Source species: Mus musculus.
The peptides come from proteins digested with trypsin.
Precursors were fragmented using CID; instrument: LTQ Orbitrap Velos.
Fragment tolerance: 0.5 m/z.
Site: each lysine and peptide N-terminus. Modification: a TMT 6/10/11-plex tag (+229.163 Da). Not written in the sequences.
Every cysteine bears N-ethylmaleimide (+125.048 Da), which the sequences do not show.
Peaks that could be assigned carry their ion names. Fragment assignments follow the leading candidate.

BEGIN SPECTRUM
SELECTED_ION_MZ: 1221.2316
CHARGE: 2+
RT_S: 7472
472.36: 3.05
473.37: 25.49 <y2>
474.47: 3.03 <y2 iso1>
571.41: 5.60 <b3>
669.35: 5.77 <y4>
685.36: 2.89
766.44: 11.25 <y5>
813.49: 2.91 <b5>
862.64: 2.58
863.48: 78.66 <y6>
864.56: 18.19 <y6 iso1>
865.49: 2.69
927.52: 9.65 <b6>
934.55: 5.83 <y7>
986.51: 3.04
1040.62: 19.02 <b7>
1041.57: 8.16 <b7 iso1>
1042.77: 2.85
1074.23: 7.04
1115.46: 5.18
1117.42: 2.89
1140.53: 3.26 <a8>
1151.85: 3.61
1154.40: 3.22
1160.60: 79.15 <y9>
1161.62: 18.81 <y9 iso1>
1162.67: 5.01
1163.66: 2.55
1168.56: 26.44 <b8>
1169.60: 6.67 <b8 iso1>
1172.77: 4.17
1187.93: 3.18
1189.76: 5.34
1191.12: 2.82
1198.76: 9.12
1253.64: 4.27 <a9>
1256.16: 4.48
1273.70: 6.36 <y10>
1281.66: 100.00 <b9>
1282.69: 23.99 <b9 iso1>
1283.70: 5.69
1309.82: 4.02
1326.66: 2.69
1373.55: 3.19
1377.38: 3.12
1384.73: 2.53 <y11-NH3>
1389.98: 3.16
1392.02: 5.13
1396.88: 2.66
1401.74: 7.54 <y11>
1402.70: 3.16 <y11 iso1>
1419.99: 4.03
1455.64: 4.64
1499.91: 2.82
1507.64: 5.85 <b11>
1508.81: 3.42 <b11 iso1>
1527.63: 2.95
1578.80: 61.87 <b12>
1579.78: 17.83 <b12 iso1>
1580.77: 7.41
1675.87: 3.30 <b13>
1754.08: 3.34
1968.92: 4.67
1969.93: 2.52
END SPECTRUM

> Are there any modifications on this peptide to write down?
None to report.

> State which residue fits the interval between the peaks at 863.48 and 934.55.
The gap equals 71.07 and corresponds to alanine (A), which has a residue mass of 71.04.

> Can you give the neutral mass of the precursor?
It is 2440.449 Da, since (m/z − 1.00728) × 2 gives that value.

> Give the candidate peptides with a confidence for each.
LLDLENIQIPEAPPPVPK
How sure: 99%

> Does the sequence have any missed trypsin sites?
None present.

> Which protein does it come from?
Engulfment and cell motility protein 2 (Elmo2, Q8BHL5), residues 703 to 720.

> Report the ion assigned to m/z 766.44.
That peak, m/z 766.44, is y5: the last 5 residues (PPVPK), charge 1+.

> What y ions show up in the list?
y2, y4, y5, y6, y7, y9, y10 and y11.